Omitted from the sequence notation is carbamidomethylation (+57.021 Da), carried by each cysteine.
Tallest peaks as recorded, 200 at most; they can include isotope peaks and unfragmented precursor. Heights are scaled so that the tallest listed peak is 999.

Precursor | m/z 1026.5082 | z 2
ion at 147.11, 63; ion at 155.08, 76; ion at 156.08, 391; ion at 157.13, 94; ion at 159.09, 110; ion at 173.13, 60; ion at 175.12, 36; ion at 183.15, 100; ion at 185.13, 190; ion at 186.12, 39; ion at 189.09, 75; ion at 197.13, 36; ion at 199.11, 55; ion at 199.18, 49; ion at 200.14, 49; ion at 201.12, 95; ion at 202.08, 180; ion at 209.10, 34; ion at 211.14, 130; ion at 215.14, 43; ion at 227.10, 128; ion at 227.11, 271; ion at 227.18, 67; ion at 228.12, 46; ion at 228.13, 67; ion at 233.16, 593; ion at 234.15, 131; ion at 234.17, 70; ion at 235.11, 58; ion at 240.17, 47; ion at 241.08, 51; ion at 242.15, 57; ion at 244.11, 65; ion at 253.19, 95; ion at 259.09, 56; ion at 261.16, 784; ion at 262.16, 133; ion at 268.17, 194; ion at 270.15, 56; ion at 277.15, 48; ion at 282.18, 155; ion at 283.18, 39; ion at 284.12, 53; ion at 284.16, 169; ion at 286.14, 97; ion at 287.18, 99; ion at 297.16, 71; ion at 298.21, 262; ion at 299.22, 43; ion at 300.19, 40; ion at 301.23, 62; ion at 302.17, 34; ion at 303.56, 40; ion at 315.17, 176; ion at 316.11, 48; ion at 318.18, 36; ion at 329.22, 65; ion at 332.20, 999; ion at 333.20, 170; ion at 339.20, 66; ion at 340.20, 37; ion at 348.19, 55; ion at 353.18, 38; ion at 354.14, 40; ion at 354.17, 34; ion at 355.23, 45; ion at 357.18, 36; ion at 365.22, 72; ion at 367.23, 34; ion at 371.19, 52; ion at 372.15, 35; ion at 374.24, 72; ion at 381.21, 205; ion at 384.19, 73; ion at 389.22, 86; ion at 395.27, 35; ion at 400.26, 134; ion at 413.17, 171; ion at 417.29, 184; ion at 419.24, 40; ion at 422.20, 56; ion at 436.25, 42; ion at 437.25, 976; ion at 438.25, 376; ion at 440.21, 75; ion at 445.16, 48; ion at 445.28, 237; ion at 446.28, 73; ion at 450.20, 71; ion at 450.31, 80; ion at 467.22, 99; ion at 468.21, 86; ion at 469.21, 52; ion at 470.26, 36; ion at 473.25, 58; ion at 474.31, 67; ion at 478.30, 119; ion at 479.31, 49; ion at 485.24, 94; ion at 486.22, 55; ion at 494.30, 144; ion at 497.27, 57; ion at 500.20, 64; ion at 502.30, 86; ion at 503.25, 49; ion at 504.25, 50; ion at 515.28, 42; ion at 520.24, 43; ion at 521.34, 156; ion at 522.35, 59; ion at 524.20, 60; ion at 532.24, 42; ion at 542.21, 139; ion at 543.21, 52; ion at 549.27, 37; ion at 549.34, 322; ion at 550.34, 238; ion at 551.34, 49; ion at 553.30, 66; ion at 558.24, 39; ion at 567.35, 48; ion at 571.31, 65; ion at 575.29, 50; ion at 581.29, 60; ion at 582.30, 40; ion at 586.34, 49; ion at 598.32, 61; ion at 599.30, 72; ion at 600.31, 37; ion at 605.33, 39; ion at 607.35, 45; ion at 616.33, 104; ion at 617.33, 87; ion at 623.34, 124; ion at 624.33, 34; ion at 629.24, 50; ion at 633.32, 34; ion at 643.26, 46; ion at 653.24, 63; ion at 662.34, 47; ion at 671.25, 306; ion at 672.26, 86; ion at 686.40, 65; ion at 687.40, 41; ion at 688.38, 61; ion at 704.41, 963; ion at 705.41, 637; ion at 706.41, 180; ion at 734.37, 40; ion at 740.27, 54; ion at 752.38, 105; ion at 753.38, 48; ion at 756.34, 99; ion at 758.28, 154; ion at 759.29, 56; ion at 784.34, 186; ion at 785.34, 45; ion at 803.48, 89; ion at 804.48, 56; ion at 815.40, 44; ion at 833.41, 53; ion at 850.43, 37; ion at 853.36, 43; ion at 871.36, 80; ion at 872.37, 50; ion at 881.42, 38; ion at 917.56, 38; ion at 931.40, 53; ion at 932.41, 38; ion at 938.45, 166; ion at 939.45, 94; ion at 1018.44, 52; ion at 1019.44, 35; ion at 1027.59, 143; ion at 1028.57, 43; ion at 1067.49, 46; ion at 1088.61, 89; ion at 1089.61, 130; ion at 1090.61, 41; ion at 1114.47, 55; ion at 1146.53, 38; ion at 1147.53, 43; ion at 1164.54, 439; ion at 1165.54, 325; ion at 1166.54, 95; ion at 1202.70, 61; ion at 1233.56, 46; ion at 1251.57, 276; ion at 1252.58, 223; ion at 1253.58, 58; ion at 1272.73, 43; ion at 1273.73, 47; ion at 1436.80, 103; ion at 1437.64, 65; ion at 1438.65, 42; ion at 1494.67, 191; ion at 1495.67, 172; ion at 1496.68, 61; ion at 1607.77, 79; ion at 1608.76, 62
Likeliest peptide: FIALLGWSPEGEEEIFSK 90%
Elemental formula: C97H142N20O29 | Calculated mass: 2051.0252 Da | Error: -11.4 ppm | Share of listed intensity explained: 37% | From protein: Glutamate--tRNA ligase (gltX, P67021) | Residues: 280-297 | Neutral mass: 2051.002 Da | Cleavage: one end was not made by the enzyme | Order not shown by the fragments: F1-I2, G6-W7
Assignments:
y1: 147.11
y2: 234.15
y3: 381.21
y4: 494.30
y5: 623.34
y6: 752.38
y7: 881.42
y8: 938.45
y9: 1067.49
y10: 1164.54
y11: 1251.57
y13: 1494.67
y14: 1607.77
b2: 261.16
b3: 332.20
b4: 445.28
y5-H2O: 605.33
y6-H2O: 734.37
y10-H2O: 1146.53
y11-H2O: 1233.56
a2: 233.16
a4: 417.29
int PEG: 284.12
int IAL: 298.21
int EGE: 316.11
int IFS: 348.19
int ALLG: 355.23
int PEGE: 413.17
int EGEE: 445.16
int PEGEE: 542.21
int PEGEEE: 671.25
imm W: 159.09
a2 isotope: 234.17
b2 isotope: 262.16
int IAL isotope: 299.22
b3 isotope: 333.20
b4 isotope: 446.28
int PEGEE isotope: 543.21
int PEGEEE isotope: 672.26
y6 isotope: 753.38
y8 isotope: 939.45
y10-H2O isotope: 1147.53
y10 isotope: 1165.54
y10 2nd isotope: 1166.54
y11 isotope: 1252.58
y11 2nd isotope: 1253.58
y13 isotope: 1495.67
y13 2nd isotope: 1496.68
y14 isotope: 1608.76

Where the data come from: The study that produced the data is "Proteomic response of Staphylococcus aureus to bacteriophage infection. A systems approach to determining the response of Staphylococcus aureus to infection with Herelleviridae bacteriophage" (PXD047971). The sample comes from Staphylococcus aureus. Sample details: strain: SA191REV (sequence type 239); material: cells; medium: LB. The proteins underwent trypsin digestion. Instrument: Q Exactive HF.